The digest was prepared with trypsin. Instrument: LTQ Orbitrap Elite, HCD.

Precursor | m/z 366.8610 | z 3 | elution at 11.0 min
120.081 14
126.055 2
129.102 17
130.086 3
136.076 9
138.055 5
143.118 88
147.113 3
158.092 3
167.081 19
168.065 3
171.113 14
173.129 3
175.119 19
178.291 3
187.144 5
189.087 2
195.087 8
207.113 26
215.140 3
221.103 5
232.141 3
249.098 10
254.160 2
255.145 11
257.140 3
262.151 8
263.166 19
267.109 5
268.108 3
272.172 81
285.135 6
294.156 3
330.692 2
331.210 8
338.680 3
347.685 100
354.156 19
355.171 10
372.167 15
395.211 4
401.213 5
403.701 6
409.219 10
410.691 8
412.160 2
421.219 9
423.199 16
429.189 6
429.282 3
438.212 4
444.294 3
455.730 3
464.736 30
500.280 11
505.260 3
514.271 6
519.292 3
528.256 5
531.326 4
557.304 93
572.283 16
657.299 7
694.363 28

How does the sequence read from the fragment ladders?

The neutral mass calculated from the precursor m/z 366.8610 and charge 3+ is 1097.561 Da.

Reading the y ions from the C-terminus, with water plus a proton (19.018) as the start:
y1 175.119: +156.101 = R
y2 272.172: +97.053 = P
y3 401.213: +129.041 = E
y4 500.280: +99.067 = V
y5 557.304: +57.024 = G
y6 694.363: +137.059 = H
Intact peptide (MH+) less the final y ion: 404.21 = a stretch that the mass alone does not identify

Putting the steps together: (404.21 Da)HGVEPR. This is not a full sequence.

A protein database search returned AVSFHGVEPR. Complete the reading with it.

AVSF weighs 404.206, for the gap of 404.21.
The peptide's calculated mass is 1097.562 Da.

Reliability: confident
Peaks accounted for: 175.119 y1, 272.172 y2, 401.213 y3, 500.280 y4, 557.304 y5, 694.363 y6, 347.685 y6^2, 421.219 y7^2, 464.736 y8^2, 514.271 y9^2, 171.113 b2, 158.092 y1-NH3, 254.160 y2-H2O, 255.145 y2-NH3, 338.680 y6-H2O^2, 455.730 y8-H2O^2, 505.260 y9-H2O^2, 143.118 a2, 195.087 internal HG, 257.140 internal FH-CO, 285.135 internal FH, 294.156 internal HGV, 354.156 internal SFH-H2O, 372.167 internal SFH, 423.199 internal HGVE, 429.189 internal SFHG, 120.081 immonium F